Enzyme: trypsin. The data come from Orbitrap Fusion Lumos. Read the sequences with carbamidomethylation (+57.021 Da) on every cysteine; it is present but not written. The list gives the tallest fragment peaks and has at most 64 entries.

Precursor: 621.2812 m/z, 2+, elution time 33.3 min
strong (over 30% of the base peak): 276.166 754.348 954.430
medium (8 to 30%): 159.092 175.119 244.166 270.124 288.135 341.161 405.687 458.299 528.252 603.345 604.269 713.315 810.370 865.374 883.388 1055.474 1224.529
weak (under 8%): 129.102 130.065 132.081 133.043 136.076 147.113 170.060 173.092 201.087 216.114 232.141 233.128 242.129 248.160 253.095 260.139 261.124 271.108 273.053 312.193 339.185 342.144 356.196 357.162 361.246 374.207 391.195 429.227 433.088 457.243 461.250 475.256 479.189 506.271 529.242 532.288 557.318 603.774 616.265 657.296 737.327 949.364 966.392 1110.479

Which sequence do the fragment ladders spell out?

Neutral mass 1240.548 Da (precursor m/z 621.2812, 2+).

y ions read from the C-terminal end; the starting point is water plus a proton (19.018):
y1 175.119: +156.101 = R
y2 276.166: +101.047 = T
y3 391.195: +115.029 = D
y4 528.252: +137.057 = H
y5 657.296: +129.044 = E
y6 754.348: +97.052 = P
y7 883.388: +129.040 = E
y8 954.430: +71.042 = A
y9 1055.474: +101.044 = T
Last y ion to whole peptide (MH+): 186.08 = W

b ions: N-terminus first, starting mass one proton (1.007):
b2 288.135: +287.128 = a gap that could be M + R, or T + W
b? 966.392: +678.257 = residues not identified by this step
Remaining mass between the last b ion and MH+ - H2O: 257.15 = a gap that could be E + K, or R + T

Match = WTAEPEHDTR, mass (calc.) = 1240.547 Da.

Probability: 99%
Labelled peaks: 754.348 [y6]; 954.430 [y8]; 276.166 [y2]; 1055.474 [y9]; 159.092 [imm W]; 883.388 [y7]; 865.374 [y7-H2O]; 528.252 [y4]; 341.161 [b3-H2O]; 270.124 [b2-H2O]; 288.135 [b2]; 175.119 [y1]; 479.189 [int(PEHD)]; 260.139 [a2]; 253.095 [int(HD)]; 657.296 [y5]; 173.092 [int(TA)]; 737.327 [y6-NH3]; 391.195 [y3]; 201.087 [int(AE)]; 966.392 [b8]